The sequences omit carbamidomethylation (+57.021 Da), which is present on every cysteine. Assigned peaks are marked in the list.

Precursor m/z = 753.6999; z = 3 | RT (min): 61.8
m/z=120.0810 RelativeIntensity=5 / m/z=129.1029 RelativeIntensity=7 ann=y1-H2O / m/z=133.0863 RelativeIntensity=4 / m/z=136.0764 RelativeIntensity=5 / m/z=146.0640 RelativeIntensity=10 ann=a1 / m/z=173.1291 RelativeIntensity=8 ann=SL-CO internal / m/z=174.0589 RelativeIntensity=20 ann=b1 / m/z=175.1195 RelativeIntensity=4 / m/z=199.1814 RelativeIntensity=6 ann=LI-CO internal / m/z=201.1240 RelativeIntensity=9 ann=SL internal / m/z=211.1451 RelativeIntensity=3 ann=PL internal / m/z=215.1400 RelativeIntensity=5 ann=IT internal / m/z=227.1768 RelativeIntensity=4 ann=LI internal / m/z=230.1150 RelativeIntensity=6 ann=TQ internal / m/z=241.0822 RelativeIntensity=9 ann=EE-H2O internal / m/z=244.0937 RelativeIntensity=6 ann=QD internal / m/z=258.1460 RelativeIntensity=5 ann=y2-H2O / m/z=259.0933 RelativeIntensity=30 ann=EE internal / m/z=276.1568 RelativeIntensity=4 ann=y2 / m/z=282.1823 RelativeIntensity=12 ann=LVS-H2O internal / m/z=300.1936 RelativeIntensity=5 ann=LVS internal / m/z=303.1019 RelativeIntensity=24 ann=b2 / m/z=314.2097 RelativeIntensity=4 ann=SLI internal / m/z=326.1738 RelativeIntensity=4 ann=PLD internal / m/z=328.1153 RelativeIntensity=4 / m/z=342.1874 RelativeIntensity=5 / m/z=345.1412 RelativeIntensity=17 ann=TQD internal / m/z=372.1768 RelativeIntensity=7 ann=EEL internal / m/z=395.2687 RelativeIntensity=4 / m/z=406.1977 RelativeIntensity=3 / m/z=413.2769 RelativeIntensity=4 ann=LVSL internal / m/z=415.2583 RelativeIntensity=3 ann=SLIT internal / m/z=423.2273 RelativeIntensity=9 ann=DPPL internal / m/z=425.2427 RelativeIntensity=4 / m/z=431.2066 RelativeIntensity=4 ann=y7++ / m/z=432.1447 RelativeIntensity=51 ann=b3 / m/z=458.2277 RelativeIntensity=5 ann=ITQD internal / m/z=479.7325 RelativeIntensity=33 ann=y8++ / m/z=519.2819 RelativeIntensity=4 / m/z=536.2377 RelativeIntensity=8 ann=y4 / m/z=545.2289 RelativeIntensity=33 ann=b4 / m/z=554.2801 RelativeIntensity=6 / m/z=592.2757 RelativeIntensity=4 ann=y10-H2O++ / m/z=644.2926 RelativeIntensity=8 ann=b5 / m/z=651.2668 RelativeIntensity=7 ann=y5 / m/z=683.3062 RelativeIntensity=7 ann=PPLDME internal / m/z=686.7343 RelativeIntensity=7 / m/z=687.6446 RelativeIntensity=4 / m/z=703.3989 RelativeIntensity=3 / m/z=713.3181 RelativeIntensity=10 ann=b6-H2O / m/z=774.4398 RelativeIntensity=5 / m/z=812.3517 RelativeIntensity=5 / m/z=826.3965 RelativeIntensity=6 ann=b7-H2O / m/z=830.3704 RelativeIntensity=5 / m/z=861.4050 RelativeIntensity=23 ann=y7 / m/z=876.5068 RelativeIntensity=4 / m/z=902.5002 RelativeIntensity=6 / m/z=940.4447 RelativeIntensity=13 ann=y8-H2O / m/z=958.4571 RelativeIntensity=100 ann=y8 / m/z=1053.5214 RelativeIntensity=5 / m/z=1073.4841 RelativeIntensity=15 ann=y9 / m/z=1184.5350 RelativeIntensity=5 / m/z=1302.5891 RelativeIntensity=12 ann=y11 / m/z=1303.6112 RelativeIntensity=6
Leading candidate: (+42.01)-MEELVSLITQDPPLDMEEK, probability 99%
Modifications: acetylation on the N-terminus
Chemical formula: C97H159N21O36S2
Measured neutral mass: 2258.078 Da
Order taken from the database: S6-I8, T9-Q10, P13-L14, M16-E17, E18-K19

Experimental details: organism=Homo sapiens. Fragmentation: HCD.